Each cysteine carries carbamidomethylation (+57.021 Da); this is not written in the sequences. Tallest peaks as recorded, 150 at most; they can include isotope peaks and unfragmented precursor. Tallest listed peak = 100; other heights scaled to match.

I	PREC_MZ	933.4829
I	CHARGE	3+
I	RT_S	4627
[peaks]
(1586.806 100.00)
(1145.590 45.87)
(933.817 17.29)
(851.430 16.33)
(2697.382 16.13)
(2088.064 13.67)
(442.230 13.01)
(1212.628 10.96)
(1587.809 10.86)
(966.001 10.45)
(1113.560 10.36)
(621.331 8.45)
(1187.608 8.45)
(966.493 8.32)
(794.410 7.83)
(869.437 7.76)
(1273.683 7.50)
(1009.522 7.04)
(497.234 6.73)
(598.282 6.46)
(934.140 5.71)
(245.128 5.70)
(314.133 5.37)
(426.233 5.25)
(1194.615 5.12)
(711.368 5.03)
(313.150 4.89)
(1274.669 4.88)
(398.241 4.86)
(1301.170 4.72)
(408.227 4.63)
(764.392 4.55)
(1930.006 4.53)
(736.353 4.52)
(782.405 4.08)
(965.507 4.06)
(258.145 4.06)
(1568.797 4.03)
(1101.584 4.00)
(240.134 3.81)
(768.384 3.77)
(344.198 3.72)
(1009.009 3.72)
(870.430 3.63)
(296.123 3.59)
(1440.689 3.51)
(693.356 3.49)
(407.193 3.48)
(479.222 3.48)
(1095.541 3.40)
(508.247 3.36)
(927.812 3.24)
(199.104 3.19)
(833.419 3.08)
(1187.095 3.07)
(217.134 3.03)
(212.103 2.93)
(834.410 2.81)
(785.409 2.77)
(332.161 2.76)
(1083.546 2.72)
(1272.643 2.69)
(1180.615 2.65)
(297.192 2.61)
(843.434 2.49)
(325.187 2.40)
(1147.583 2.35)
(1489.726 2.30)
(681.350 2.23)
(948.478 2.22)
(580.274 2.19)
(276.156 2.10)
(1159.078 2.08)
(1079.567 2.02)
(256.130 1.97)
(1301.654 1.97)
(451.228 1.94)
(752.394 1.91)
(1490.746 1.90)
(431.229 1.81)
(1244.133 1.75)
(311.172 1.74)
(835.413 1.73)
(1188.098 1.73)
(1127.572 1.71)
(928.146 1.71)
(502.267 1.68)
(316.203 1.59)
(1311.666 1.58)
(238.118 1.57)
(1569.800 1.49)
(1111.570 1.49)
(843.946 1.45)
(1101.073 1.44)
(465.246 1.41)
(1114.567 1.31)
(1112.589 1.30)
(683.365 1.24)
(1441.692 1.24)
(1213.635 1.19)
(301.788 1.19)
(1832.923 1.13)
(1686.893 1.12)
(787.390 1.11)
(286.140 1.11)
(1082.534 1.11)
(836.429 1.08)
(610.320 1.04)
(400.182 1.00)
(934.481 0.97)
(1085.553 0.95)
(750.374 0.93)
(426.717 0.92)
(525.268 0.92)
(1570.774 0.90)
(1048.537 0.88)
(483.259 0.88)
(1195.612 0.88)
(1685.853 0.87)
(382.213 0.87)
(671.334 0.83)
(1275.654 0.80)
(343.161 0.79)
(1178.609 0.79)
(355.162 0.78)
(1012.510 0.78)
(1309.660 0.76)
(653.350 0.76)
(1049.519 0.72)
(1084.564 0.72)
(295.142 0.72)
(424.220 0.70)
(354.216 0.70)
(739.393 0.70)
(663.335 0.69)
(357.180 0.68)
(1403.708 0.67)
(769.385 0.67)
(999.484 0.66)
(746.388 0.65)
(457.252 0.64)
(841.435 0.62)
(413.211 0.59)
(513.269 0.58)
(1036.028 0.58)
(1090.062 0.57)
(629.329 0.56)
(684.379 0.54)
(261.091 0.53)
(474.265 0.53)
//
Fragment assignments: y2 +EK (276.156) | y3 +M (407.193) | y4 +T (508.247) | y5 +L (621.331) | y5^2 (311.172) | y6 +D (736.353) | y9 +NVV (1048.537) | y10 +P (1145.590) | y11 +K (1273.683) | y14 +PSE (1586.806) | y15 +V (1685.853) | y15^2 (843.434) | y16 +F (1832.923) | y17 +P (1930.006) | y17^2 (965.507) | y18^2 +S (1009.009) | y19 +A (2088.064) | y20^2 +I (1101.073) | y22^2 +GD (1187.095) | y26 (2697.382) | b3 +TPG (256.130) | b4 +G (313.150) | b5 +L (426.233) | b6 +G (483.259) | b7 +D (598.282) | b8 +I (711.368) | b9 +A (782.405) | b10 +S (869.437) | b12 +PF (1113.560) | b13 +V (1212.628) | b14 +P (1309.660) | y2-H2O (258.145) | y10-H2O (1127.572) | y14-H2O (1568.797) | y14-NH3^2 (785.409) | y19-NH3^2 (1036.028) | y22-NH3^2 (1178.609) | b3-H2O (238.118) | b4-H2O (295.142) | b5-H2O (408.227) | b6-H2O (465.246) | b7-H2O (580.274) | b8-H2O (693.356) | b9-H2O (764.392) | b10-H2O (851.430) | b11-H2O (948.478) | b12-H2O (1095.541) | b13-H2O (1194.615) | b24-H2O^2 (1187.608) | a5 (398.241) | parent-NH3^3 (927.812) | int(PN) (212.103) | int(PF-CO) (217.134) | int(PF) (245.128) | int(ME) (261.091) | int(LGD) (286.140) | int(PSE-H2O) (296.123) | int(PSE) (314.133) | int(PGGL) (325.187) | int(SPF) (332.161) | int(GLGD) (343.161) | int(PFV) (344.198) | int(GDIA) (357.180) | int(SPFV) (431.229) | int(PSEK) (442.230) | int(PGGLGD) (497.234) | int(PNVVD) (525.268) | parent-NH3^3+i (928.146) | b12+i (1114.567) | b13-H2O+i (1195.612) | b13+i (1213.635) | y14-H2O+i (1569.800) | y14+i (1587.809)
Leading candidate: TPGGLGDIASPFVPSEKPNVVDLTMEK 99%
Precursor mass error: +2.2 ppm | Explained intensity: 72% | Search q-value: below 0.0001 | Protein: Mucin-7 protein (SMACR_00497, A0A8S9A2Q8) | Taxon: Sordaria macrospora | Residues the ladder does not order: P2-G3, S15-E16, N19-V21, E26-K27

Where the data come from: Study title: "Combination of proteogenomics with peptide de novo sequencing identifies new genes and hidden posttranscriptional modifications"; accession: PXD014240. Organism of origin: Sordaria macrospora. Sample conditions: strain: R19027 (wild type); genotype: wild type; genome: PRJNA391581; material: mycelium; time: 7 days; medium: BMM liquid medium; method: trypsin digestion, pH 8. The proteins underwent trypsin digestion.